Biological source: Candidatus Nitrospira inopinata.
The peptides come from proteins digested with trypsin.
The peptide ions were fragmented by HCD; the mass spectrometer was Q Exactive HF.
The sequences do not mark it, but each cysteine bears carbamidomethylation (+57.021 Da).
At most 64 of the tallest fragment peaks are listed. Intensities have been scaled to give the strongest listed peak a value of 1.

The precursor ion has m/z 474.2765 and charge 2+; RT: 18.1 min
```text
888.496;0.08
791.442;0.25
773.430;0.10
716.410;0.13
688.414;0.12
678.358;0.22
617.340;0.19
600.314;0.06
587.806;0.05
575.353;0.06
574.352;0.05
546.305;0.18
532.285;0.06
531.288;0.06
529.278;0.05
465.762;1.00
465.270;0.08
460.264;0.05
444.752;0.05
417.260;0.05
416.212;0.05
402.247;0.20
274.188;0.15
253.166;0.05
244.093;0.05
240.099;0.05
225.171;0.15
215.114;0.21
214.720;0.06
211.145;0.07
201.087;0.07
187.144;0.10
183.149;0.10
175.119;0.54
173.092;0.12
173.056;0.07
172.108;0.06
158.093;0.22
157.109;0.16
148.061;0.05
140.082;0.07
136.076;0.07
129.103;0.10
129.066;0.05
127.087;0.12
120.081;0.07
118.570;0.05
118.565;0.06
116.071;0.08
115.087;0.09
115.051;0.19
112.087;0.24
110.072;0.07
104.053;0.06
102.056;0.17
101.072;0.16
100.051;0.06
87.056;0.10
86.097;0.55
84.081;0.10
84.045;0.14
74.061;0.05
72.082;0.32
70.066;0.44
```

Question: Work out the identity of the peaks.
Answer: 175.119 [y1+ +R], 402.247 [y4+ +AVG], 531.288 [y5+ +E], 678.358 [y6+ +F], 791.442 [y7+ +L], 417.260 [b3+ +RLF], 546.305 [b4+ +E], 617.340 [b5+ +A], 716.410 [b6+ +V], 773.430 [b7+ +G], 157.109 [y1-H2O+], 158.093 [y1-NH3+], 215.114 [y2-NH3+], 253.166 [b2-NH3+], 529.278 [b4-NH3+], 600.314 [b5-NH3+], 688.414 [a6+], 465.270 [prec-H2O++], 465.762 [prec-NH3++], 173.092 [int(EA-CO)], 201.087 [int(EA)], 72.082 [imm V], 84.045 [imm E-H2O], 86.097 [imm L/I], 102.056 [imm E], 112.087 [imm R-NH3], 120.081 [imm F]

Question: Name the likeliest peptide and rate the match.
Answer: RLFEAVGR
Confidence: very high, 99%

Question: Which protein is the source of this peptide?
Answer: Pyrroline-5-carboxylate reductase (proC, A0A0S4KNC4), residues 153 to 160.

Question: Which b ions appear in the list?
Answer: b3, b4, b5, b6 and b7.

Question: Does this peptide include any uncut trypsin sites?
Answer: The number of missed sites is 1: after R1.

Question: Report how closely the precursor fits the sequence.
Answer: By calculation the m/z is 474.2747, which means an error of +3.8 ppm.